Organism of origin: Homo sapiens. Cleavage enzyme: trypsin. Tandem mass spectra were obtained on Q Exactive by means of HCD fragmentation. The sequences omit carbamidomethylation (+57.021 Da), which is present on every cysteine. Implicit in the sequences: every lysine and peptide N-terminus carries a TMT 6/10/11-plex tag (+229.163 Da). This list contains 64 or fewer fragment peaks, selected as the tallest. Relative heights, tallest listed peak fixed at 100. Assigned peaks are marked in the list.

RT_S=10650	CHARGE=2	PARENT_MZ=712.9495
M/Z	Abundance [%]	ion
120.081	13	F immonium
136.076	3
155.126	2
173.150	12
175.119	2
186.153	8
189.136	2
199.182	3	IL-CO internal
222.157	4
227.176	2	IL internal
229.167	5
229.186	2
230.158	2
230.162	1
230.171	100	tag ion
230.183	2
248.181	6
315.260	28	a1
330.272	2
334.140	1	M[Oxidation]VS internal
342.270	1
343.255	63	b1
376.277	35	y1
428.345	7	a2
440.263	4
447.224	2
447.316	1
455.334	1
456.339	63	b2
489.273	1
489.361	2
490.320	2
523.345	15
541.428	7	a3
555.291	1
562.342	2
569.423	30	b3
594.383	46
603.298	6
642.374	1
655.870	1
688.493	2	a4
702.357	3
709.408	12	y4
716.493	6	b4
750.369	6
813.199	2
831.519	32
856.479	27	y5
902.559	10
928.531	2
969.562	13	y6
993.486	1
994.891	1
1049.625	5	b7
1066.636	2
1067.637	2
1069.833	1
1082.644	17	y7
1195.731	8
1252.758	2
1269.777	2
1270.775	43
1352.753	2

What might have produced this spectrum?
LILFM[Oxidation]VSK
Confidence in the match: very strong
Lower-ranked matches: nothing close

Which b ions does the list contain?
b1, b2, b3, b4 and b7.

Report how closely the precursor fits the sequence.
That is an error of -2.4 ppm, since the calculated m/z is 712.9512.

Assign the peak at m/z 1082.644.
m/z 1082.644 represents y7, namely the last 7 residues (ILFMVSK), charge 1+.

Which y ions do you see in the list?
y1, y4, y5, y6 and y7.